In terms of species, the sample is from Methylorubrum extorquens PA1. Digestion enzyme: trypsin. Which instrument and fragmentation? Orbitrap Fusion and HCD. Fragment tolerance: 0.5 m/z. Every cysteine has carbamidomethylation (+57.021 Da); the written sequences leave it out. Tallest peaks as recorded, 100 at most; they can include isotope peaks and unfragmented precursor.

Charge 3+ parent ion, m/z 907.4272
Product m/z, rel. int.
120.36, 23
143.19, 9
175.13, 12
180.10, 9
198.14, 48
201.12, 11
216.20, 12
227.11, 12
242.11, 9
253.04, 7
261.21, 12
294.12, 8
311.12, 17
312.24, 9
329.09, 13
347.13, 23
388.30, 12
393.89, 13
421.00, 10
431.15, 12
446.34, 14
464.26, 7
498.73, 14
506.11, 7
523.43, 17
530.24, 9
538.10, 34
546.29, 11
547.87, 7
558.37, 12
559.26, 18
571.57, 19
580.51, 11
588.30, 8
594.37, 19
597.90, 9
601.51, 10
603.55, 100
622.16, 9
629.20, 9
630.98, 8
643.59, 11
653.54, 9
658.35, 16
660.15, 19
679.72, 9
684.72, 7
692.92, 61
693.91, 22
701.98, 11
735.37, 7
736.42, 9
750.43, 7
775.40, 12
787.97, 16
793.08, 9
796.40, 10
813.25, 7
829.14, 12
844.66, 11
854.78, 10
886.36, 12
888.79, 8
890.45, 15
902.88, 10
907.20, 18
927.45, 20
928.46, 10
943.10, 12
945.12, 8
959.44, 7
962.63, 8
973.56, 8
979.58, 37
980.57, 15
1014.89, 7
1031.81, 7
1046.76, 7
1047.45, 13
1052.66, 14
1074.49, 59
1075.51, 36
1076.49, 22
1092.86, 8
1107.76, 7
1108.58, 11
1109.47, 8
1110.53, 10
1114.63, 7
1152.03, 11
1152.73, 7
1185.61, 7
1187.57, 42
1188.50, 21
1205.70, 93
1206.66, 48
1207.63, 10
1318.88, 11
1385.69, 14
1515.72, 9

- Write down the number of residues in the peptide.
  Its length is 25 residues.

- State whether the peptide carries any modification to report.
  No modification to report.

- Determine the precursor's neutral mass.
  Take the m/z, subtract 1.00728, multiply what remains by 3, and you get 2719.260 Da.

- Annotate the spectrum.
  175.13: y_1 +R
347.13: y_3 +GD
446.34: y_4 +V
559.26: y_5 +I
775.40: y_7 +DT
388.30: y_7++
979.58: y_9 +GF
1108.58: y_10 +E
1205.70: y_11 +P
603.55: y_11++
1318.88: y_12 +L
660.15: y_12++
143.19: b_2 +AA
927.45: b_9
464.26: b_9++
1074.49: b_10 +F
538.10: b_10++
594.37: b_11++ +I
658.35: b_12++ +Q
701.98: b_13++ +S
1515.72: b_14 +L
973.56: b_18++
692.92: b_13-H2O++
1187.57: b_11 or b_22++
120.36: imm. F
928.46: b_9 isotope
980.57: y_9 isotope
1075.51: b_10 isotope
1109.47: y_10 isotope
1206.66: y_11 isotope

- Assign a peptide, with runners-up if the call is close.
  AAEAAHCTDFIQSLPEGFDTIVGDR (99%)

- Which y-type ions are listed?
  y1, y3, y4, y5, y7, y9, y10, y11 and y12.

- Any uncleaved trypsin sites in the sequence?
  No site was missed.

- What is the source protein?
  ABC transporter (BK022_10750, A0A1S1P6G6), residues 453 to 477 (not unique: other genes encoding it, 1).

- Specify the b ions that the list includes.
  b2, b9, b10, b11, b12, b13, b14 and b18.